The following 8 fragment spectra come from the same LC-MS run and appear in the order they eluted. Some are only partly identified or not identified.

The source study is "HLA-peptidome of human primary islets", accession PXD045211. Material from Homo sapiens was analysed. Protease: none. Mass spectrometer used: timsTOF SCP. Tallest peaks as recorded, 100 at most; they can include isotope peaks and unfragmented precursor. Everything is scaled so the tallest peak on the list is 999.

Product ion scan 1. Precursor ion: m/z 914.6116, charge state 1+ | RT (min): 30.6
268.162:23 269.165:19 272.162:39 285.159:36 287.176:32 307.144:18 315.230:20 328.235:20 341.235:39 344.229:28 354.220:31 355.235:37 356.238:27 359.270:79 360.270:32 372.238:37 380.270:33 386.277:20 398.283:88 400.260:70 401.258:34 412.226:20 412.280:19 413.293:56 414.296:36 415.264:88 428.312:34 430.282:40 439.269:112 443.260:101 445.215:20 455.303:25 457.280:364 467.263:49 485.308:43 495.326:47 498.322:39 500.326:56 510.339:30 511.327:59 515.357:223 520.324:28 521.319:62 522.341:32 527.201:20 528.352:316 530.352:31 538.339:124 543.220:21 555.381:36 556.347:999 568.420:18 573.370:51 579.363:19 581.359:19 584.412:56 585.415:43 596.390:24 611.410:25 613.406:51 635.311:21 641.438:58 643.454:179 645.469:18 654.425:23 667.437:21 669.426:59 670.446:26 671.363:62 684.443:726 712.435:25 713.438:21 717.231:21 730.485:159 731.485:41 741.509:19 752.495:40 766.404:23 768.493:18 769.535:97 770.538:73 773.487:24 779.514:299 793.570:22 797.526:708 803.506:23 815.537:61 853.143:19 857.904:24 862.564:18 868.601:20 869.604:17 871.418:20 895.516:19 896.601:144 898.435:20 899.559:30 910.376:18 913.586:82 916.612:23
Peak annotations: 269.165 (int. ASK-18), 272.162 (b3), 287.176 (int. ASK), 359.270 (y3), 360.270 (y3+i), 398.283 (int. GVKL), 400.260 (b4), 401.258 (b4+i), 413.293 (int. KGVK), 439.269 (b5-18), 457.280 (b5), 515.357 (y5), 528.352 (a6), 538.339 (b6-18), 556.347 (b6), 643.454 (y6), 684.443 (b7), 730.485 (y7), 731.485 (y7+i), 769.535 (a8), 770.538 (a8+i), 779.514 (b8-18), 797.526 (b8), 896.601 (parent-18)
Candidate: IASKGVKLV (confidence 0.99)
PTMs: none | Share of listed intensity explained: 67%

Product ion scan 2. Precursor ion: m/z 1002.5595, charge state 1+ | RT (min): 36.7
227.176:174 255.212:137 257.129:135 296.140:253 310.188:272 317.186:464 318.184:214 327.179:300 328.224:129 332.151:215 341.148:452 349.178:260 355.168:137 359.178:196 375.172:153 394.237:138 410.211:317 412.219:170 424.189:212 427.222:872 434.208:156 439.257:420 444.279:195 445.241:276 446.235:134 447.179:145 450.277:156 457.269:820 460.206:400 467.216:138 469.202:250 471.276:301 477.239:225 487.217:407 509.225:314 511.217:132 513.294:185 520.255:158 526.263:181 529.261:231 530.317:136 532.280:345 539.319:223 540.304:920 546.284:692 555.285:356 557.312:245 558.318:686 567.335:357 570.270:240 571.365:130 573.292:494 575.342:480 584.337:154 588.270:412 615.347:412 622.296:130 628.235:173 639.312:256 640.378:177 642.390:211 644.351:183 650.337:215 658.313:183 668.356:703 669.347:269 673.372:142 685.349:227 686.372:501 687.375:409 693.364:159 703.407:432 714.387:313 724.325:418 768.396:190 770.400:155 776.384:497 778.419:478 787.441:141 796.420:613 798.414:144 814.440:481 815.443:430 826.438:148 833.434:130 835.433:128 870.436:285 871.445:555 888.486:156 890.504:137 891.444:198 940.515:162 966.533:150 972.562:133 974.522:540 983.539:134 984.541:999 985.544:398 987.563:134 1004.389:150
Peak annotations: 227.176 (b2), 317.186 (y3), 318.184 (y3+i), 328.224 (b3), 332.151 (int. TET), 439.257 (b4-18), 445.241 (y4), 457.269 (b4), 460.206 (int. TETQ), 487.217 (int. ETQQ), 529.261 (y5-17), 530.317 (a5), 540.304 (b5-18), 546.284 (y5), 558.318 (b5), 658.313 (y6-17), 668.356 (b6-18), 669.347 (b6-17), 686.372 (b6), 687.375 (b6+i), 776.384 (y7), 796.420 (b7-18), 814.440 (b7), 815.443 (b7+i), 871.445 (b8), 984.541 (parent-18), 985.544 (parent-18+i)
Candidate: ILTETQQGL (confidence 0.99)
PTMs: none | Share of listed intensity explained: 41%

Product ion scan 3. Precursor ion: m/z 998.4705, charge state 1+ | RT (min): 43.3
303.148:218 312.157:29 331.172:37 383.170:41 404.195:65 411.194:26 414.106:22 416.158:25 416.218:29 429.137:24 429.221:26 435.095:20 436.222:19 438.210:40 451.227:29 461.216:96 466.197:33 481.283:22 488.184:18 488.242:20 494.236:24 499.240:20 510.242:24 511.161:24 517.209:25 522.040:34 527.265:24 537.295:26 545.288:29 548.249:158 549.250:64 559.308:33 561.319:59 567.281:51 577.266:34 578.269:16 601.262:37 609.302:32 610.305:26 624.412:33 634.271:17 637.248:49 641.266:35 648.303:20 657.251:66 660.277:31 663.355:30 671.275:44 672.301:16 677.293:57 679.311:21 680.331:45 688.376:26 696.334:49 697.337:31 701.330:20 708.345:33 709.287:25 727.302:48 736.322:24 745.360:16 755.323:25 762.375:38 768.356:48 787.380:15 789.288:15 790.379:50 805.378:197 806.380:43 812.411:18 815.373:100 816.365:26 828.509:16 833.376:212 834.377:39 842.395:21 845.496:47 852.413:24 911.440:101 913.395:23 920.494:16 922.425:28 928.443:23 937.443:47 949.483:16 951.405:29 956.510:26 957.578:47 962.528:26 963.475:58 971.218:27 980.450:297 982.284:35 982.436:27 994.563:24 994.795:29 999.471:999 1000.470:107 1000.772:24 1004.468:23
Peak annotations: 303.148 (y2), 383.170 (int. SGTH), 404.195 (y3), 451.227 (b4), 461.216 (y4), 548.249 (y5), 549.250 (y5+i), 577.266 (b6-18), 578.269 (b6-18+i), 677.293 (y6), 696.334 (b7), 697.337 (b7+i), 790.379 (y7), 805.378 (a8), 806.380 (a8+i), 815.373 (b8-18), 816.365 (b8-17), 833.376 (b8), 834.377 (b8+i), 980.450 (parent-18)
Candidate: [-17.0265]-QPLESGTHF (confidence 0.99)
PTMs: cyclisation to pyroglutamate on the N-terminus | Share of listed intensity explained: 35%

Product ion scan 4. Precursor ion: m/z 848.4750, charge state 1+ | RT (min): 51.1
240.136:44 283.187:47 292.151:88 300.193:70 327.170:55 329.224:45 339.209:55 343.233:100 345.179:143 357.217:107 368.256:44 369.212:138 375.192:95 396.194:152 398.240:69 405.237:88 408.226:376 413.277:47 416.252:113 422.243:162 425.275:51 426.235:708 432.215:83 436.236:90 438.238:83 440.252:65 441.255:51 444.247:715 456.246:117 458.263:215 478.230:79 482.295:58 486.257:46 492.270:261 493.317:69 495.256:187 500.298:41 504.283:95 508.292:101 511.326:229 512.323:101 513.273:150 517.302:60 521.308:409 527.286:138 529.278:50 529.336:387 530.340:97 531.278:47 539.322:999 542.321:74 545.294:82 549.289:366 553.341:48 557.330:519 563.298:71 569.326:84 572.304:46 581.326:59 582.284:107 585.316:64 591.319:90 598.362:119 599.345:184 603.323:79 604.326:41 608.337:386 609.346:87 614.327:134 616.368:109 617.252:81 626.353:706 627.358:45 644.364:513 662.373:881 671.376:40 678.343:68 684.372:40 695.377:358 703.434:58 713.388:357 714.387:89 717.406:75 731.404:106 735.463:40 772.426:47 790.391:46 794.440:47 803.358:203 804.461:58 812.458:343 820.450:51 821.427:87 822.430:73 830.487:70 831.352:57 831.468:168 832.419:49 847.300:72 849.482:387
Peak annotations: 292.151 (y3), 300.193 (b3), 329.224 (a4), 339.209 (b4-18), 345.179 (int. GSLS), 357.217 (b4), 375.192 (int. SLSS), 405.237 (y4), 416.252 (a5), 426.235 (b5-18), 444.247 (b5), 492.270 (y5), 529.336 (a6), 530.340 (a6+i), 531.278 (y6-18), 539.322 (b6-18), 549.289 (y6), 557.330 (b6), 616.368 (a7), 626.353 (b7-18), 627.358 (b7-18+i), 644.364 (b7), 662.373 (y7), 713.388 (b8-18), 714.387 (b8-18+i), 731.404 (b8)
Candidate: SVLGSLSSV (confidence 0.99)
PTMs: none | Share of listed intensity explained: 49%

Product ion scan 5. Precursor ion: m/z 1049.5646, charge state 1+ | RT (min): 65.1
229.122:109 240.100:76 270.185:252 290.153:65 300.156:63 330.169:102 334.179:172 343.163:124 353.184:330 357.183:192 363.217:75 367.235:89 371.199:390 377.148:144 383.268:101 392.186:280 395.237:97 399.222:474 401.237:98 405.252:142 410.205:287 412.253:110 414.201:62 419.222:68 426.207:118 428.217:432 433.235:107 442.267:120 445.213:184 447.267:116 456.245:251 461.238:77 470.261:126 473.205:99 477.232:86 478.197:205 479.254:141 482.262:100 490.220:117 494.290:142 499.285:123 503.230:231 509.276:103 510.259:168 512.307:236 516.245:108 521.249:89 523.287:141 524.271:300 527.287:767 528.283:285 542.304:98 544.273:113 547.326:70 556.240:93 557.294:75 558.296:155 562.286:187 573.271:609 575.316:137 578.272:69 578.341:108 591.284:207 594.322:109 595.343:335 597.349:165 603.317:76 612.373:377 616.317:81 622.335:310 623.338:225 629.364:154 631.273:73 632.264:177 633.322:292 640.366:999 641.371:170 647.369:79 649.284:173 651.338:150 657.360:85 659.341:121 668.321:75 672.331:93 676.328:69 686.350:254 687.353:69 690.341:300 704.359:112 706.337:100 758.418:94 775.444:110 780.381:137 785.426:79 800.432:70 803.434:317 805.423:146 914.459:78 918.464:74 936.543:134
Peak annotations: 229.122 (y2-18), 270.185 (b3), 353.184 (int. EQL-18), 357.183 (int. VEQ), 371.199 (int. EQL), 392.186 (y3-18), 399.222 (b4), 410.205 (y3), 470.261 (int. LVEQ), 499.285 (a5), 509.276 (b5-18), 510.259 (b5-17), 523.287 (y4), 527.287 (b5), 528.283 (b5+i), 612.373 (a6), 633.322 (y5-18), 640.366 (b6), 641.371 (b6+i), 651.338 (y5), 775.444 (a7), 780.381 (y6), 785.426 (b7-18), 803.434 (b7), 918.464 (b8)
Candidate: GLVEQLYDL (confidence 0.99)
PTMs: none | Share of listed intensity explained: 39%

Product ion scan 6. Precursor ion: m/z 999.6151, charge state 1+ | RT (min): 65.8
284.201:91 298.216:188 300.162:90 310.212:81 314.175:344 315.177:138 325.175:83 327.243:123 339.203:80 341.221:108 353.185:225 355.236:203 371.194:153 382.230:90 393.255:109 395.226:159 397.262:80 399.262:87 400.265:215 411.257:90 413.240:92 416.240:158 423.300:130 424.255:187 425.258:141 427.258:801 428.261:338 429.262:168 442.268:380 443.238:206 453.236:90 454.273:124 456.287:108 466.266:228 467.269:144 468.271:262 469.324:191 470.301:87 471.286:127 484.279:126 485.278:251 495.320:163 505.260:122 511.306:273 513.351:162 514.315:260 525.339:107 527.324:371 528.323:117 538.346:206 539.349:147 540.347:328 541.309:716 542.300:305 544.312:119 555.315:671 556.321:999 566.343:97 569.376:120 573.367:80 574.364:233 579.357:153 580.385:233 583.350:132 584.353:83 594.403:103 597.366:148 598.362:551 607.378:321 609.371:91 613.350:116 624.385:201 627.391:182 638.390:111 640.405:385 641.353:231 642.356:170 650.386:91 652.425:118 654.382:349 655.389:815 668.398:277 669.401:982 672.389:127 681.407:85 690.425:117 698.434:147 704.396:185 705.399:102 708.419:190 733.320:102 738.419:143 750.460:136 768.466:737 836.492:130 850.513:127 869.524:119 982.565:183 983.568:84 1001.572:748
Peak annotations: 298.216 (b3), 399.262 (a4), 427.258 (b4), 428.261 (b4+i), 429.262 (b4+2i), 442.268 (y5-18), 540.347 (b5), 569.376 (a6), 573.367 (y6), 579.357 (b6-18), 597.366 (b6), 640.405 (a7), 650.386 (b7-18), 668.398 (b7), 850.513 (b9-18)
Candidate: LLAEIGAVTL (confidence 0.60) or LIAGEALSLL (confidence 0.25)
The evidence is split between these peptides.

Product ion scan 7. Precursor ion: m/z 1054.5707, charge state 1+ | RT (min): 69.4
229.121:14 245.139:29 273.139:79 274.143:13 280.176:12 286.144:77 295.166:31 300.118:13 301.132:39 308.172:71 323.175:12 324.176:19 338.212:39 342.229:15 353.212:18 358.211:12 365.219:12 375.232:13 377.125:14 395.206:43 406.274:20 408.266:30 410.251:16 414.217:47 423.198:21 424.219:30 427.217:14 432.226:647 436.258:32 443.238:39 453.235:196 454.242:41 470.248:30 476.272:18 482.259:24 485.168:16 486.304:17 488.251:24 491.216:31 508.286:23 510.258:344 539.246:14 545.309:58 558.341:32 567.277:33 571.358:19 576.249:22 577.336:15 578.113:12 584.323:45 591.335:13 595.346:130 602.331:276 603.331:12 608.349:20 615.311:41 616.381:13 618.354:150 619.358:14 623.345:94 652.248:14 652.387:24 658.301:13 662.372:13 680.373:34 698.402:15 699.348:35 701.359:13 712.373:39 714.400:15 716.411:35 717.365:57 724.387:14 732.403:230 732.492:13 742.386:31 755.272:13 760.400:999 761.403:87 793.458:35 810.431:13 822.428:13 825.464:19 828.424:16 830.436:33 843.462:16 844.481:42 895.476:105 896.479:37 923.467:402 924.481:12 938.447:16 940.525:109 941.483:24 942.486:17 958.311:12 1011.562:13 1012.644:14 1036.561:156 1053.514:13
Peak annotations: 229.121 (int. LD), 273.139 (int. HY-28), 274.143 (int. HY-28+i), 286.144 (int. LDG), 295.166 (y2), 301.132 (int. HY), 308.172 (int. GIH), 338.212 (b3), 414.217 (y3-18), 423.198 (int. DGIH), 432.226 (y3), 453.235 (b4), 454.242 (b4+i), 482.259 (a5), 510.258 (b5), 545.309 (y4), 595.346 (a6), 602.331 (y5), 603.331 (y5+i), 623.345 (b6), 699.348 (y6-18), 717.365 (y6), 732.403 (a7), 742.386 (b7-18), 760.400 (b7), 761.403 (b7+i), 830.436 (y7), 895.476 (a8), 896.479 (a8+i), 923.467 (b8), 924.481 (b8+i), 1036.561 (parent-18)
Candidate: [-17.0265]-QILDGIHYL (confidence 0.99)
PTMs: cyclisation to pyroglutamate on the N-terminus | Share of listed intensity explained: 73%

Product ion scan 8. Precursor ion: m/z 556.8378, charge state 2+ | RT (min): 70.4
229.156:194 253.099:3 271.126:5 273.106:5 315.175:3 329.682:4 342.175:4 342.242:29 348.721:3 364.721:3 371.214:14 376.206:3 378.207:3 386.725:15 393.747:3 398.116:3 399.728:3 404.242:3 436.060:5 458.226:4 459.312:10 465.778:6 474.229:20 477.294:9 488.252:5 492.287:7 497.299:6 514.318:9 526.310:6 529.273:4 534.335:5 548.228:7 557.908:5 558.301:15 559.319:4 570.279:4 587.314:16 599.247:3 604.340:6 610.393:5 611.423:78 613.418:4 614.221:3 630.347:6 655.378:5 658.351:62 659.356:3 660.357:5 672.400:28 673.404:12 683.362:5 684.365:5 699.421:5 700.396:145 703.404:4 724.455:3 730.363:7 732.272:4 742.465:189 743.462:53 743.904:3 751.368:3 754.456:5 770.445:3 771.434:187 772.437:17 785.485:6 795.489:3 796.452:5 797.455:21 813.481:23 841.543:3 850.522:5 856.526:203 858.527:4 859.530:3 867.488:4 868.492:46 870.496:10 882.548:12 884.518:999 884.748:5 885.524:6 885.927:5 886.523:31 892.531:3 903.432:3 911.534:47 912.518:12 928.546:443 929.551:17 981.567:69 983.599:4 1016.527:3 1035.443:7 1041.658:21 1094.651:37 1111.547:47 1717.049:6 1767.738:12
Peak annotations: 229.156 (y2), 329.682 (b5^2), 342.242 (y3), 371.214 (b3), 474.229 (int. WMR), 514.318 (int. MRLL), 587.314 (int. LWMR), 611.423 (y5), 630.347 (a5), 658.351 (b5), 659.356 (b5+i), 742.465 (y6), 743.462 (y6+i), 771.434 (b6), 772.437 (b6+i), 856.526 (a7), 867.488 (b7-17), 884.518 (b7), 885.524 (b7+i), 911.534 (y7-17), 928.546 (y7), 929.551 (y7+i), 981.567 (b8)
Candidate: ALWMRLLPL (confidence 0.99)
PTMs: none | Share of listed intensity explained: 78%